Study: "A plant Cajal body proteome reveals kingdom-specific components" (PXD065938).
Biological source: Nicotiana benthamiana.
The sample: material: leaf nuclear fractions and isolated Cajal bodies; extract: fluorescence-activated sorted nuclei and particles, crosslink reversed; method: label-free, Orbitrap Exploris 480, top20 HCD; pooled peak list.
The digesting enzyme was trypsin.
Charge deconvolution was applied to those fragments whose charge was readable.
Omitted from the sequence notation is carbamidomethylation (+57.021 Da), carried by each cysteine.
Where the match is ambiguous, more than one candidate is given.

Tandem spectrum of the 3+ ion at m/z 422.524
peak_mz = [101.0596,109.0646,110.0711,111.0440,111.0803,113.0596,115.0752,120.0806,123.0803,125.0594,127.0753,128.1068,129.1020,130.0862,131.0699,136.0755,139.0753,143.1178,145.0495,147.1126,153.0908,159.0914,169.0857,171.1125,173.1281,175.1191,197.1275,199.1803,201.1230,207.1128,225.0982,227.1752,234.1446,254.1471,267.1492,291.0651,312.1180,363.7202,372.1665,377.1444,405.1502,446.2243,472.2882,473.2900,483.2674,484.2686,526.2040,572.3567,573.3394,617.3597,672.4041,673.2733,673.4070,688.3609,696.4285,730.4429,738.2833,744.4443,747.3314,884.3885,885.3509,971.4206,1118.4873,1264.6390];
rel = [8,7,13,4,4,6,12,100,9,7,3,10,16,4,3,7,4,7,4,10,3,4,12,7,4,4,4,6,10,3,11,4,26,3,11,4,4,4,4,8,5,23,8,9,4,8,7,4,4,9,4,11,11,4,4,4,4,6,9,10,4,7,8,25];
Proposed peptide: FFSHWDPDSK
How sure: 99%
Mods: none
Chemical formula: C60H76N14O17
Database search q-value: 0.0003
Precursor neutral mass: 1264.550 Da
Residues the ladder does not order: W5-D6, P7-D8
Fragment annotation: 147.1126 y1+ | 234.1446 y2+ | 446.2243 y4+ | 747.3314 y6+ | 884.3885 y7+ | 971.4206 y8+ | 1118.4873 y9+ | 129.1020 y1-H2O+ | 130.0862 y1-NH3+ | 109.0646 y2-NH3++ | 267.1492 a2+ | 225.0982 internal-SH | 372.1665 internal-FSH | 526.2040 internal-SHWD | 110.0711 H immonium | 120.0806 F immonium | 159.0914 W immonium